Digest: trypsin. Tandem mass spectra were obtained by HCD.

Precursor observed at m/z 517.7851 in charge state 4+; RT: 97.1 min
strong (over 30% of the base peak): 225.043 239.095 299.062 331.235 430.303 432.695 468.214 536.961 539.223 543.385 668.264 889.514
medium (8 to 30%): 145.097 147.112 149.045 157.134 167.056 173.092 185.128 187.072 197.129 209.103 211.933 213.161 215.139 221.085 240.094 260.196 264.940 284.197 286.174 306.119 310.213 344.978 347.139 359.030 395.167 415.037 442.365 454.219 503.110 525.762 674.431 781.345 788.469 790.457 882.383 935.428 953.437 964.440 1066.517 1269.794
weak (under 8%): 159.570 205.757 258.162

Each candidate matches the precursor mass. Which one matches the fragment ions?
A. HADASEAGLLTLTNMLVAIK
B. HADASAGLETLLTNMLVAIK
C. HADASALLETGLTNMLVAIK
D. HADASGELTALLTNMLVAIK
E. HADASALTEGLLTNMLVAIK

The answer is D. Matched b and y ion counts: 12 for A, 12 for B, 11 for C, 16 for D and 12 for E.

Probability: 99%
Peak labels: 147.11 [y1 +K]; 260.20 [y2 +I]; 331.24 [y3 +A]; 430.30 [y4 +V]; 543.39 [y5 +L]; 674.43 [y6 +M]; 788.47 [y7 +N]; 889.51 [y8 +T]; 209.10 [b2 +HA]; 395.17 [b4 +DA]; 539.22 [b6 +SG]; 668.26 [b7 +E]; 781.35 [b8 +L]; 882.38 [b9 +T]; 953.44 [b10 +A]; 1066.52 [b11 +L]; 306.12 [b3-H2O]; 432.70 [b9-H2O++]; 935.43 [b10-H2O]; 468.21 [b10-H2O++]; 145.10 [int(TA-CO)]; 157.13 [int(AL-CO)]; 173.09 [int(TA)]; 185.13 [int(AL)]; 187.07 [int(AD)]; 197.13 [int(LT-H2O)]; 213.16 [int(LV)]; 215.14 [int(LT)]; 284.20 [int(LVA)]; 286.17 [int(LTA)]; 347.14 [int(TNM)]